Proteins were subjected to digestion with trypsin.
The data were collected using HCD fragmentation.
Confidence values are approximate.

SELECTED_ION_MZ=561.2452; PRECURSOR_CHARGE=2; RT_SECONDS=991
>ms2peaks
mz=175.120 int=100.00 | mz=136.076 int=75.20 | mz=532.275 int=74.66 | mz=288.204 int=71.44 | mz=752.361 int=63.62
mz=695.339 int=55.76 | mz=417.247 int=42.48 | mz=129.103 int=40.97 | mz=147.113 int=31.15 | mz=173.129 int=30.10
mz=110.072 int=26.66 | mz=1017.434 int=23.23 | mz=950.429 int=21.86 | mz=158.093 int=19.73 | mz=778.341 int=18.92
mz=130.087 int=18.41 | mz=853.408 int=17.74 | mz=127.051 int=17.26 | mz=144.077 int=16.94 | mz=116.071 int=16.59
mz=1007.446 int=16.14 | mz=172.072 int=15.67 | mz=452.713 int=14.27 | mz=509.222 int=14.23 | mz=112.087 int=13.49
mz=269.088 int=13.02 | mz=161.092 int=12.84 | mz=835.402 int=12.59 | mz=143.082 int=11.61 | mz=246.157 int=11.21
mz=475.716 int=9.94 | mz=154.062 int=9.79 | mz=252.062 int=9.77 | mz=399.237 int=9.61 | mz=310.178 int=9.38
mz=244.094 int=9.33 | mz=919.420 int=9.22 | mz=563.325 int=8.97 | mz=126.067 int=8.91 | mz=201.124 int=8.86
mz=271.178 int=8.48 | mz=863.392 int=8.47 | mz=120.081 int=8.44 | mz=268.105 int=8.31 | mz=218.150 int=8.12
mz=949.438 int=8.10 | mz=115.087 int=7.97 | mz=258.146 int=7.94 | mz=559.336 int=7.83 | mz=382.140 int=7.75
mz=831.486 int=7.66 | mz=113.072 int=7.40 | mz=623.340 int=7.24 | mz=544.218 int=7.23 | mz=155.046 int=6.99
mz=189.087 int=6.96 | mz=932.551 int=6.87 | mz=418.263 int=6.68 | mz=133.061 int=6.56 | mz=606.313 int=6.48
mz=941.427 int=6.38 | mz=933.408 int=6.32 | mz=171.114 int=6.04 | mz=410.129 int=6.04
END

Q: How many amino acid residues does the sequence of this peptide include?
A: The peptide has 10 residues.

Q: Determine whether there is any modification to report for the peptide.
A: Yes, record ammonia loss on N3.

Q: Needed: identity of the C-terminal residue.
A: Arginine [R].

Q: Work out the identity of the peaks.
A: 175.120 y1 | 288.204 y2 | 417.247 y3 | 532.275 y4 | 695.339 y5 | 752.361 y6 | 853.408 y7 | 950.429 y8 | 475.716 y8^2+ | 1007.446 y9 | 172.072 b2 | 269.088 b3 | 158.093 y1-NH3 | 271.178 y2-NH3 | 399.237 y3-H2O | 835.402 y7-H2O | 154.062 b2-H2O | 155.046 b2-NH3 | 252.062 b3-NH3 | 410.129 b5-NH3 | 144.077 a2 | 112.087 R-NH3 immonium | 136.076 Y immonium

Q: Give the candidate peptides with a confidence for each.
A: NGN[-17.0265]TGYDEIR (0.90)

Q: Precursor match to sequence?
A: Compared with the calculated m/z (561.2465), the error amounts to -2.4 ppm.

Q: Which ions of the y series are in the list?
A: y1, y2, y3, y4, y5, y6, y7, y8 and y9.

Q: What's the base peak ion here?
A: m/z: 175.120 | Ion: y1 | Description: the last residue (R), charge 1+